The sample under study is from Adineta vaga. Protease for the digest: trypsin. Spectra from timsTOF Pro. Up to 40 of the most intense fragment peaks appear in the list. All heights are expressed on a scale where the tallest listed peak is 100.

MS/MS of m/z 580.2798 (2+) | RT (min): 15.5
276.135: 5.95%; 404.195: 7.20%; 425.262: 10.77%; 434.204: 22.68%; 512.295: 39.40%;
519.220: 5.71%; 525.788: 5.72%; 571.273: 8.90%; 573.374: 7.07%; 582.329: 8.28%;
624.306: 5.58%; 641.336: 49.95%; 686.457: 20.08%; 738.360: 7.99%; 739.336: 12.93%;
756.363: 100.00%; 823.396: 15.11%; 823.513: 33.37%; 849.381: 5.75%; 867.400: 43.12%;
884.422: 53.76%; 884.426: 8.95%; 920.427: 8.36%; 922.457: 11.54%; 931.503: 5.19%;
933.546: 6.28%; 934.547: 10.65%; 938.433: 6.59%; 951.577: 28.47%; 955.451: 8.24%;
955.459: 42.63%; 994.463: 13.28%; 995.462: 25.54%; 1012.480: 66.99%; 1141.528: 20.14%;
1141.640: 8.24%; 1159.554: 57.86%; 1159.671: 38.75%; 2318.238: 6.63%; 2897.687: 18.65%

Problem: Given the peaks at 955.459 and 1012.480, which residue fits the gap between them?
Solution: The observed gap, 57.021, agrees with the residue mass of glycine (G), 57.021.

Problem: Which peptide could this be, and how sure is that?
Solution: FGAQDESHLR
Assignment confidence: secure

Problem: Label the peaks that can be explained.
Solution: 276.135 b3, 404.195 b4, 425.262 y3, 434.204 y7-NH3(2+), 512.295 y4, 519.220 b5, 571.273 prec-H2O(2+), 624.306 y5-NH3, 641.336 y5, 738.360 y6-H2O, 739.336 y6-NH3, 756.363 y6, 867.400 y7-NH3, 884.422 y7, 938.433 y8-NH3, 955.459 y8, 994.463 y9-H2O, 995.462 y9-NH3, 1012.480 y9, 1159.554 prec
Another precursor seems to contribute: AHQHLLTAIR, charge 2, m/z 580.34; its peaks: 573.374 y5, 686.457 y6, 823.513 y7, 951.577 y8